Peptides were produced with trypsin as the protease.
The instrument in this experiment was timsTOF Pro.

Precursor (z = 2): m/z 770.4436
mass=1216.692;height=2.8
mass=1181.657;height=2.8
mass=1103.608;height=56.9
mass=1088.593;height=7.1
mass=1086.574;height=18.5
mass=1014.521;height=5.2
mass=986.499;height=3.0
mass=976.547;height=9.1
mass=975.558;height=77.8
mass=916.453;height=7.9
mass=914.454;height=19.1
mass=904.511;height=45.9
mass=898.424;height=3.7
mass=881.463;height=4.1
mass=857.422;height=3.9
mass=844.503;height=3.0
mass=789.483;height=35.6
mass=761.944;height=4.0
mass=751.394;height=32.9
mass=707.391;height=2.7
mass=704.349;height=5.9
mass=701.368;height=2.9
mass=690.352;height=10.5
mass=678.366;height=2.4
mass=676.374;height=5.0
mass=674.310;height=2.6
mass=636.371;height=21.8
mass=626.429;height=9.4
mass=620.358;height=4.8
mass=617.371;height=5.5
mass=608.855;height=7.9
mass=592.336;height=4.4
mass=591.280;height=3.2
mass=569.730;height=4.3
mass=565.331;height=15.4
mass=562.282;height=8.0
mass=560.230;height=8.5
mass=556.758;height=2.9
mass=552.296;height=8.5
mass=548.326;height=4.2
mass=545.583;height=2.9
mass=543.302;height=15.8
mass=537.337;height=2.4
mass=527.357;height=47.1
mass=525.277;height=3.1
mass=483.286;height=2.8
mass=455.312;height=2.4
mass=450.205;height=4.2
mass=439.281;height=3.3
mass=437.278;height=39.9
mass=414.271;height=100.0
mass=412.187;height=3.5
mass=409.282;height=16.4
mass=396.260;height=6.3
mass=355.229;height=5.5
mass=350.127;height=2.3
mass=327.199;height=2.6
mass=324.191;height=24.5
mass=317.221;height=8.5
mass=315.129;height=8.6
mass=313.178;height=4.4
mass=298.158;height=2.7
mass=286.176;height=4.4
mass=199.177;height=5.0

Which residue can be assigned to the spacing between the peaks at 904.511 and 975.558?
Taking the difference yields 71.047, in agreement with alanine (A), residue mass 71.037.

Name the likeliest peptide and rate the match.
(pyro)-QVLLQADYVLPLGK [almost certain]

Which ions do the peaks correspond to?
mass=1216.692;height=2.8 y11
mass=1181.657;height=2.8 n/a
mass=1103.608;height=56.9 y10
mass=1088.593;height=7.1 n/a
mass=1086.574;height=18.5 y10-NH3
mass=1014.521;height=5.2 n/a
mass=986.499;height=3.0 n/a
mass=976.547;height=9.1 n/a
mass=975.558;height=77.8 y9
mass=916.453;height=7.9 n/a
mass=914.454;height=19.1 b8
mass=904.511;height=45.9 y8
mass=898.424;height=3.7 n/a
mass=881.463;height=4.1 n/a
mass=857.422;height=3.9 n/a
mass=844.503;height=3.0 n/a
mass=789.483;height=35.6 y7
mass=761.944;height=4.0 prec-NH3^2+
mass=751.394;height=32.9 b7
mass=707.391;height=2.7 n/a
mass=704.349;height=5.9 n/a
mass=701.368;height=2.9 n/a
mass=690.352;height=10.5 n/a
mass=678.366;height=2.4 n/a
mass=676.374;height=5.0 n/a
mass=674.310;height=2.6 n/a
mass=636.371;height=21.8 b6
mass=626.429;height=9.4 y6
mass=620.358;height=4.8 n/a
mass=617.371;height=5.5 n/a
mass=608.855;height=7.9 y11^2+
mass=592.336;height=4.4 n/a
mass=591.280;height=3.2 n/a
mass=569.730;height=4.3 n/a
mass=565.331;height=15.4 b5
mass=562.282;height=8.0 n/a
mass=560.230;height=8.5 n/a
mass=556.758;height=2.9 n/a
mass=552.296;height=8.5 n/a
mass=548.326;height=4.2 n/a
mass=545.583;height=2.9 n/a
mass=543.302;height=15.8 y10-H2O^2+
mass=537.337;height=2.4 a5
mass=527.357;height=47.1 y5
mass=525.277;height=3.1 n/a
mass=483.286;height=2.8 n/a
mass=455.312;height=2.4 n/a
mass=450.205;height=4.2 n/a
mass=439.281;height=3.3 n/a
mass=437.278;height=39.9 b4
mass=414.271;height=100.0 y4
mass=412.187;height=3.5 n/a
mass=409.282;height=16.4 a4
mass=396.260;height=6.3 y4-H2O
mass=355.229;height=5.5 n/a
mass=350.127;height=2.3 n/a
mass=327.199;height=2.6 n/a
mass=324.191;height=24.5 b3
mass=317.221;height=8.5 y3
mass=315.129;height=8.6 int. QAD
mass=313.178;height=4.4 n/a
mass=298.158;height=2.7 n/a
mass=286.176;height=4.4 n/a
mass=199.177;height=5.0 n/a

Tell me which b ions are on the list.
b3, b4, b5, b6, b7 and b8.

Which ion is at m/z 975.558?
m/z 975.558 is identified as y9, representing the last 9 residues (ADYVLPLGK), charge 1+.

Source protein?
Outer membrane receptor for ferrienterochelin and colicins (SAMN05444388_102341, A0A1M5J1B1), residues 425 to 438.

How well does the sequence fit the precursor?
From the calculated m/z, 770.4427, an error of +1.2 ppm follows.